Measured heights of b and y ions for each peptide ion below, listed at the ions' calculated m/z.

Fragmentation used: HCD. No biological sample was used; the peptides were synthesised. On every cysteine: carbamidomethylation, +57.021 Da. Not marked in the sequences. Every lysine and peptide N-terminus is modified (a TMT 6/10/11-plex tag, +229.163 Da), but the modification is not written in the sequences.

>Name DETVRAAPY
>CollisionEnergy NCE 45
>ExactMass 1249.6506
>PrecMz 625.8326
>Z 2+
  182.081;5 <y1>
  279.134;72 <y2>
  345.197;100 <b1>
  350.171;4 <y3>
  415.732;34 <b5^2>
  451.251;6 <b6^2>
  474.240;25 <b2>
  486.769;2 <b7^2>
  575.287;50 <b3>
  577.309;4 <y5>
  674.356;19 <b4>
  676.378;4 <y6>
  777.425;6 <y7>
  830.457;1 <b5>
  906.468;13 <y8>

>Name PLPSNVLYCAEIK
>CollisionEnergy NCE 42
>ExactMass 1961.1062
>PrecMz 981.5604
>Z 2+
  327.223;18 <b1>
  376.276;75 <y1>
  440.307;100 <b2>
  489.360;39 <y2>
  537.360;2 <b3>
  618.402;14 <y3>
  624.392;9 <b4>
  689.440;13 <y4>
  738.435;41 <b5>
  837.503;25 <b6>
  849.470;12 <y5>
  950.587;15 <b7>
  1012.534;11 <y6>
  1113.651;5 <b8>
  1125.618;5 <y7>
  1224.686;2 <y8>
  1273.681;2 <b9>
  1344.718;1 <b10>
  1425.761;1 <y10>
  1473.761;2 <b11>
  1522.814;4 <y11>

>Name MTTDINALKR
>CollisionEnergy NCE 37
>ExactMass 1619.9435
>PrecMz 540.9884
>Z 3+
  175.119;21 <y1>
  266.692;1 <y2^2>
  323.234;2 <y3^2>
  358.753;4 <y4^2>
  361.211;10 <b1>
  415.774;3 <y5^2>
  462.258;6 <b2>
  472.316;100 <y6^2>
  529.830;3 <y7^2>
  532.377;1 <y2>
  563.306;5 <b3>
  580.353;5 <y8^2>
  630.877;16 <y9^2>
  645.461;2 <y3>
  678.333;80 <b4>
  716.498;2 <y4>
  723.923;17 <b9^2>
  791.417;10 <b5>
  830.541;4 <y5>
  905.460;7 <b6>
  943.625;2 <y6>
  976.497;5 <b7>
  1058.652;2 <y7>
  1089.581;2 <b8>
  1159.700;2 <y8>
  1260.747;2 <y9>

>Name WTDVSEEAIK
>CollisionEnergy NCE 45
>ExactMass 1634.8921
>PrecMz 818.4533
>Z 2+
  376.276;67 <y1>
  416.250;42 <b1>
  489.360;17 <y2>
  517.297;15 <b2>
  632.324;100 <b3>
  689.440;6 <y4>
  731.393;14 <b4>
  818.425;11 <b5>
  905.514;4 <y6>
  947.467;11 <b6>
  1004.583;1 <y7>
  1076.510;10 <b7>
  1147.547;4 <b8>

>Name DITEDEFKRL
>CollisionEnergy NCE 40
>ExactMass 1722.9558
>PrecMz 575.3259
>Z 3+
  132.102;2 <y1>
  288.203;6 <y2>
  323.234;2 <y3^2>
  345.197;60 <b1>
  396.768;31 <y4^2>
  458.281;37 <b2>
  461.290;100 <y5^2>
  518.803;23 <y6^2>
  559.329;31 <b3>
  583.324;3 <y7^2>
  633.848;26 <y8^2>
  688.371;26 <b4>
  690.390;32 <y9^2>
  718.887;18 <b8^2>
  792.529;2 <y4>
  803.398;85 <b5>
  921.572;3 <y5>
  932.441;18 <b6>
  1036.599;3 <y6>
  1079.509;3 <b7>
  1165.641;2 <y7>
  1266.689;3 <y8>

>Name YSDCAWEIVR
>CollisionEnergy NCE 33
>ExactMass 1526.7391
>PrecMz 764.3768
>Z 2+
  175.119;100 <y1>
  274.187;10 <y2>
  387.271;41 <y3>
  393.234;39 <b1>
  480.266;11 <b2>
  516.314;6 <y4>
  595.292;73 <b3>
  702.393;6 <y5>
  773.430;7 <y6>
  826.360;49 <b5>
  933.461;44 <y7>
  1012.440;17 <b6>
  1048.488;7 <y8>
  1135.520;20 <y9>
  1141.482;38 <b7>
  1254.566;12 <b8>
  1353.635;9 <b9>

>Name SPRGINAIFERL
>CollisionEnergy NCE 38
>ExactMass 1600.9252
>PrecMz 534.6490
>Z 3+
  132.102;13 <y1>
  285.682;33 <b3^2>
  288.203;40 <y2>
  314.192;7 <b4^2>
  317.202;27 <b1>
  417.246;13 <y3>
  427.756;20 <b6^2>
  463.274;60 <b7^2>
  519.817;100 <b8^2>
  564.314;80 <y4>
  593.351;73 <b9^2>
  643.372;27 <y11^2>
  657.872;100 <b10^2>
  677.398;33 <y5>
  748.435;27 <y6>
  862.478;27 <y7>
  1032.584;20 <y9>
  1038.626;7 <b8>

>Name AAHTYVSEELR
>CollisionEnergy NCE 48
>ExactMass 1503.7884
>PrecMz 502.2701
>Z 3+
  175.119;28 <y1>
  255.155;30 <b3^2>
  288.203;27 <y2>
  301.207;45 <b1>
  305.679;13 <b4^2>
  372.244;100 <b2>
  417.246;6 <y3>
  509.303;17 <b3>
  546.288;3 <y4>
  610.351;2 <b4>
  633.320;12 <y5>
  732.389;6 <y6>
  895.452;2 <y7>

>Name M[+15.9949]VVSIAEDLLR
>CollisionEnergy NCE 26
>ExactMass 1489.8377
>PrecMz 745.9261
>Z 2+
  175.119;45 <y1>
  288.203;3 <y2>
  377.206;23 <b1>
  401.287;100 <y3>
  476.274;20 <b2>
  516.314;29 <y4>
  575.342;22 <b3>
  662.374;6 <b4>
  716.394;16 <y6>
  775.459;14 <b5>
  829.478;4 <y7>
  846.496;10 <b6>
  916.510;26 <y8>
  975.538;21 <b7>
  1015.578;24 <y9>
  1090.565;57 <b8>
  1114.647;26 <y10>
  1203.649;16 <b9>
  1316.733;15 <b10>

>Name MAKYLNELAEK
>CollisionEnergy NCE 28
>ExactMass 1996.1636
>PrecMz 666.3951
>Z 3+
  361.211;10 <b1>
  376.276;26 <y1>
  395.257;10 <b3^2>
  432.248;3 <b2>
  476.788;20 <b4^2>
  505.318;27 <y2>
  533.330;50 <b5^2>
  576.355;52 <y3>
  590.352;35 <b6^2>
  654.873;100 <b7^2>
  689.440;35 <y4>
  711.415;61 <b8^2>
  746.934;30 <b9^2>
  783.469;4 <y9^2>
  811.455;20 <b10^2>
  818.482;13 <y5>
  818.987;15 <y10^2>
  932.525;16 <y6>